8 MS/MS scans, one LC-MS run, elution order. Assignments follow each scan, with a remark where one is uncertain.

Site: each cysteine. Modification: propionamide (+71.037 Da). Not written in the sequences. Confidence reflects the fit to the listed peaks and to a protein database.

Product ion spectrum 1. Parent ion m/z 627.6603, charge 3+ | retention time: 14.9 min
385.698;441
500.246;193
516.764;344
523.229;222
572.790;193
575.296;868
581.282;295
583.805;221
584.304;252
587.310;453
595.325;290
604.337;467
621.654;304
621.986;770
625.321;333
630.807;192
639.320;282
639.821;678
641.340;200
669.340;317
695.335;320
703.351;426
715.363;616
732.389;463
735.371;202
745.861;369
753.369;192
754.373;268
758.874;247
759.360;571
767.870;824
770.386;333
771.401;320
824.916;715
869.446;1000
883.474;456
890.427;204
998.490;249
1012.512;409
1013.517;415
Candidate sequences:
1. QGGR[Methyl]GAGATLEHQQEISK (very low, 35%)
Neutral mass: 1879.959 Da
Marked peaks:
mz,ion
385.698,b_9²⁺
523.229,int EHQQ
575.296,b_12²⁺
581.282,b_7-NH3
621.654,precursor-H2O³⁺
621.986,precursor-NH3³⁺
630.807,b_13-NH3²⁺
639.320,b_13²⁺
669.340,b_8
703.351,b_14²⁺
715.363,y_6-NH3
732.389,y_6
753.369,b_9-NH3
758.874,b_15-H2O²⁺
759.360,b_15-NH3²⁺
767.870,b_15²⁺
770.386,b_9
869.446,y_7
883.474,b_10
998.490,y_8
1012.512,b_11
1013.517,b_11 13C

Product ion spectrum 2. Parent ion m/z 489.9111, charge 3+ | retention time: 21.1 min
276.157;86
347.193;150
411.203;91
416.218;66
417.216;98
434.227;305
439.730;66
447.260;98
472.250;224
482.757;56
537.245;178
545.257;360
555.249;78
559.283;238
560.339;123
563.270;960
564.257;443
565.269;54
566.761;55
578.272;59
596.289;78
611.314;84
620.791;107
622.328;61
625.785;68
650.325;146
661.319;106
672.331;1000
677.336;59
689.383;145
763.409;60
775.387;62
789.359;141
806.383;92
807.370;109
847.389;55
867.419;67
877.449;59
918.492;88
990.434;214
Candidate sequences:
1. NIIHGSDS[Dehydrated]VESAEK (low, 40%)
2. NIIHGSD[Dehydrated]SVESAEK (low, 40%)
3. NIIHGS[Dehydrated]DSVESAEK (very low, 10%)
Same sequence; the site is what is uncertain.
Protein match: Nucleoside diphosphate kinase A (NME1, P15531)
Neutral mass: 1466.711 Da
Marked peaks under the best match:
mz,ion
276.157,y_2
347.193,y_3
416.218,y_4-H2O
434.227,y_4
545.257,y_5-H2O
555.249,y_11-H2O²⁺
563.270,y_5
564.257,y_11²⁺
620.791,y_12²⁺
622.328,b_6
677.336,y_13²⁺
789.359,b_8-NH3
806.383,b_8
990.434,y_10

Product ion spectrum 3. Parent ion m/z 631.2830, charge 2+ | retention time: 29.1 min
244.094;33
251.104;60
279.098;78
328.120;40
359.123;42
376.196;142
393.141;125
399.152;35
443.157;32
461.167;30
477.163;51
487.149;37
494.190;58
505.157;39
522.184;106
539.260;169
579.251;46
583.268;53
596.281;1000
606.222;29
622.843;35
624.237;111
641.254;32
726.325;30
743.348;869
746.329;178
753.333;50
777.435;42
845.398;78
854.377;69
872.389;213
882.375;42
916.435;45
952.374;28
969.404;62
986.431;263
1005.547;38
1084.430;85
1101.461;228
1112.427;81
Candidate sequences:
1. EDTAVYYCAR (high, 90%)
Calculated mass: 1260.5445 Da
Bonds covered: 4 of 9
Neutral mass: 1260.551 Da
Specificity: one end was not made by the enzyme
Residues the ladder does not order: E1-T3, Y7-R10
Marked peaks:
mz,ion
328.120,b_3-H2O
399.152,b_4-H2O
583.268,y_4
746.329,y_5
845.398,y_6
916.435,y_7

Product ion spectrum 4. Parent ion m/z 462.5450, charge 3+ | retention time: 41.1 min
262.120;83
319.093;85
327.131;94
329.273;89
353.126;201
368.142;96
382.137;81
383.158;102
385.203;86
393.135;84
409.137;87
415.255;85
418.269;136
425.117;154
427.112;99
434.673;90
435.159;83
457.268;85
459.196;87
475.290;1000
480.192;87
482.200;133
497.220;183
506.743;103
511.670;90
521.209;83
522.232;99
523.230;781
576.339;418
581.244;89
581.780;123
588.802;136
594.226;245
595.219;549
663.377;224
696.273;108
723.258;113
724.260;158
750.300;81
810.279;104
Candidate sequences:
1. GILAADESTGSIAK, carrying an iron(III) ion in place of three protons (+52.911 Da) at an undetermined site (low, 40%)
Neutral mass: 1384.613 Da
Marked peaks:
mz,ion
418.269,y_4
475.290,y_5
576.339,y_6
663.377,y_7
723.258,b_7

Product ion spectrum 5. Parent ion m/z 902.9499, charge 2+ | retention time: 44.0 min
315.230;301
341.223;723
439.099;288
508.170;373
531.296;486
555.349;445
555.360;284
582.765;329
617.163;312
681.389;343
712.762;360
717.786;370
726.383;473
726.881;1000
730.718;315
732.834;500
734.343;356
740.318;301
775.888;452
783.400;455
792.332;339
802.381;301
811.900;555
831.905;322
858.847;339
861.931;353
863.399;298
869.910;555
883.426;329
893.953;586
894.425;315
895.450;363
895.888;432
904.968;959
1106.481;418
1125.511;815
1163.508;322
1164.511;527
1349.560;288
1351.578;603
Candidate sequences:
1. AIGVLTSGGDAQGM[Oxidation]N[Deamidated]AAVR (low, 60%)
2. AIGVLTSGGDAQ[Deamidated]GM[Oxidation]NAAVR (very low, 15%)
Same sequence; the site is what is uncertain.
Neutral mass: 1803.885 Da
Marked peaks under the best match:
mz,ion
341.223,b_4
531.296,y_5
555.349,b_6
681.389,b_8-H2O
732.834,y_15²⁺
802.381,y_17-NH3²⁺
863.399,y_8
893.953,precursor-H2O²⁺
894.425,precursor-NH3²⁺
1106.481,y_11
1163.508,y_12
1351.578,y_14

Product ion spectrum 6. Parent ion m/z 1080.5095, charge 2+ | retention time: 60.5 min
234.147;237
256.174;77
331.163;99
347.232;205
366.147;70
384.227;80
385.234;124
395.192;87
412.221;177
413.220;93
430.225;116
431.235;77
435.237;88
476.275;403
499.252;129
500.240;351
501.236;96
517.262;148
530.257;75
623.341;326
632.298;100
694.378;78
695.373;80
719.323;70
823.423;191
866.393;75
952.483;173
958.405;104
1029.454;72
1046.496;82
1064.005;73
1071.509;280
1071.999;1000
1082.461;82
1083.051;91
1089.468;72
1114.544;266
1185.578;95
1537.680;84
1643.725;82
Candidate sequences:
1. QTTVSN[Deamidated]SQQAYQEAFEISK (high, 95%)
Calculated mass: 2159.0019 Da
Bonds covered: 13 of 18
Protein match: 14-3-3 protein beta/alpha (YWHAB, P31946)
Neutral mass: 2159.004 Da
Residues the ladder does not order: Q1-T3, Y11-Q12, S18-K19
Marked peaks:
mz,ion
234.147,y_2
331.163,b_3
347.232,y_3
412.221,b_4-H2O
430.225,b_4
476.275,y_4
499.252,b_5-H2O
500.240,b_5-NH3
517.262,b_5
623.341,y_5
632.298,b_6
694.378,y_6
719.323,b_7
823.423,y_7
958.405,b_9-NH3
1029.454,b_10-NH3
1071.509,precursor-H2O²⁺
1071.999,precursor-NH3²⁺
1114.544,y_9
1185.578,y_10
1537.680,b_14

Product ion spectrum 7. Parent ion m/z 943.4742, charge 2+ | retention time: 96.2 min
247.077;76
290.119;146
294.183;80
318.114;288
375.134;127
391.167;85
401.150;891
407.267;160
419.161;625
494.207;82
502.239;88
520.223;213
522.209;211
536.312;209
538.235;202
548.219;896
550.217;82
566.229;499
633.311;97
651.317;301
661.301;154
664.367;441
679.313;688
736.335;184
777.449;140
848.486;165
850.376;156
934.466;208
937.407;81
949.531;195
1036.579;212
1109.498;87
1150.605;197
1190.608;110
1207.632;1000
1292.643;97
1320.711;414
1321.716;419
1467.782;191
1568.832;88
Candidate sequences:
1. [Formyl]-MSATFIGNSTAIQELFK (high, 90%)
Calculated mass: 1884.9292 Da
Bonds covered: 14 of 16
Neutral mass: 1884.934 Da
Residues the ladder does not order: M1-S2, F16-K17
Marked peaks:
mz,ion
247.077,b_2
290.119,a_3
294.183,y_2
318.114,b_3
391.167,a_4
401.150,b_4-H2O
407.267,y_3
419.161,b_4
536.312,y_4
538.235,a_5
548.219,b_5-H2O
566.229,b_5
651.317,a_6
661.301,b_6-H2O
664.367,y_5
679.313,b_6
736.335,b_7
777.449,y_6
848.486,y_7
850.376,b_8
934.466,precursor-H2O²⁺
937.407,b_9
949.531,y_8
1036.579,y_9
1109.498,b_11
1150.605,y_10
1190.608,y_11-NH3
1207.632,y_11
1320.711,y_12
1321.716,y_12 13C
1467.782,y_13
1568.832,y_14

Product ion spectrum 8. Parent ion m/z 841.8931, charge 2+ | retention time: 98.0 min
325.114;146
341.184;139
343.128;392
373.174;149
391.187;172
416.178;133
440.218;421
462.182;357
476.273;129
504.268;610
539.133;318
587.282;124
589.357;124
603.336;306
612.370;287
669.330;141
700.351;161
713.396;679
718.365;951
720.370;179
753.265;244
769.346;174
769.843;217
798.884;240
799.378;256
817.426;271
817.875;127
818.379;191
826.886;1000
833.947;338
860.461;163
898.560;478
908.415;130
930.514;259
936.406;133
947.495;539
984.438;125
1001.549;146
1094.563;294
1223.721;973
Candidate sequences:
1. SLADELALVDVLEDK with an iron(III) ion in place of three protons (+52.911 Da); the site is not settled (high, 90%)
Protein match: L-lactate dehydrogenase B chain (LDHB, P07195)
Neutral mass: 1681.772 Da
Marked peaks:
mz,ion
373.174,y_3-H2O
391.187,y_3
504.268,y_4
603.336,y_5
700.351,y_6-H2O
718.365,y_6
753.265,b_7
817.426,y_7
930.514,y_8
1001.549,y_9

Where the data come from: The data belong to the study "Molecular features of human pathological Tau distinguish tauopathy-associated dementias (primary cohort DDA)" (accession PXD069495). Derived from Homo sapiens. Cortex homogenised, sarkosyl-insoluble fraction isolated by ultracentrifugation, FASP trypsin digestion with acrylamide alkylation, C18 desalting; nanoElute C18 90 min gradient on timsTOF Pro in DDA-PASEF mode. Experimental condition: material: cerebral cortex; clinical group: Alzheimer disease; extract: sarkosyl-insoluble fraction. Digested with trypsin. The instrument in this experiment was timsTOF Pro.